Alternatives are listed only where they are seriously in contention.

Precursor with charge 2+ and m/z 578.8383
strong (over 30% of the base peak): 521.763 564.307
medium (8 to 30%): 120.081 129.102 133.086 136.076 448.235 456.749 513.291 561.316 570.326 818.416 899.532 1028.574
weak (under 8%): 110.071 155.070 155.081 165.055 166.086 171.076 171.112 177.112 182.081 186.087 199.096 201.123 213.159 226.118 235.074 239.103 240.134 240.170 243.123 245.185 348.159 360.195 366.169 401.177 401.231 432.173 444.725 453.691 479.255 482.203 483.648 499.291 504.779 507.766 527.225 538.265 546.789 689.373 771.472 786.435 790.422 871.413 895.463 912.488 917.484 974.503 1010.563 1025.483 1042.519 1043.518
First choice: KEQERLQLL
Confidence in the match: near certain, 99%
Molecular formula: C50H89N15O16
Precursor error: +0.8 ppm
Identified fragments: y2 = 245.185 | y6 = 771.472 | y7 = 899.532 | y8 = 1028.574 | b7 = 912.488 | b7^2+ = 456.749 | b8^2+ = 513.291 | y8-H2O = 1010.563 | b2-H2O = 240.134 | b7-NH3 = 895.463 | b7-NH3^2+ = 448.235 | b8-NH3^2+ = 504.779 | precursor-NH3^2+ = 570.326

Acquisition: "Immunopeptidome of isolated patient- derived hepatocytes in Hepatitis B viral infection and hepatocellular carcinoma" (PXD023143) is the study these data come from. The biological material was derived from Homo sapiens. Sample conditions: extract: HLA-I bound peptides (immunoprecipitation). The peptides went into the measurement without being digested by a protease. Note that the data were acquired on Orbitrap Fusion Lumos with HCD fragmentation.